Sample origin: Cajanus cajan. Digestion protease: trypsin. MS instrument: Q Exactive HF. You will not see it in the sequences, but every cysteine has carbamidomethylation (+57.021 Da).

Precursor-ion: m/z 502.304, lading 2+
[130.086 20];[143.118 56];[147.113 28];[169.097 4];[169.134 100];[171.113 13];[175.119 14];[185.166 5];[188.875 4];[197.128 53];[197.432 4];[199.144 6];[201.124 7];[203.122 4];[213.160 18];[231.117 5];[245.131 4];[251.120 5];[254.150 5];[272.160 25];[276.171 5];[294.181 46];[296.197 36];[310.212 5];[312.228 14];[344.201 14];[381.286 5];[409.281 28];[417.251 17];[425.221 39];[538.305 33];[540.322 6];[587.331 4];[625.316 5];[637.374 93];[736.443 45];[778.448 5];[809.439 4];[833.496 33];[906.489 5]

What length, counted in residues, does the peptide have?
Residues: 9.

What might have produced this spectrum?
AVPVVLMFK (confidence 99%)

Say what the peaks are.
169.134 [internal VP-CO] | 637.374 [y5] | 143.118 [a2] | 197.128 [internal VP] | 294.181 [y2] | 736.443 [y6] | 425.221 [y3] | 296.197 [internal VPV] | 538.305 [y4] | 833.496 [y7] | 147.113 [y1] | 409.281 [internal PVVL] | 130.086 [y1-NH3] | 213.160 [internal VL] | 417.251 [y7^2+] | 312.228 [internal VVL] | 344.201 [internal VLM] | 171.113 [b2] | 199.144 [internal VV] | 540.322 [internal PVVLM] | 185.166 [internal VL-CO] | 276.171 [y2-H2O] | 245.131 [internal LM]

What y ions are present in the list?
y1, y2, y3, y4, y5, y6 and y7.

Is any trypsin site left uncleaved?
None were missed.

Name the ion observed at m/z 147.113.
The peak at m/z 147.113 belongs to y1, i.e. the last residue (K), charge 1+.

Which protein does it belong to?
Thioredoxin domain-containing protein (KK1_043448, A0A151QYT2), residues 129 to 137.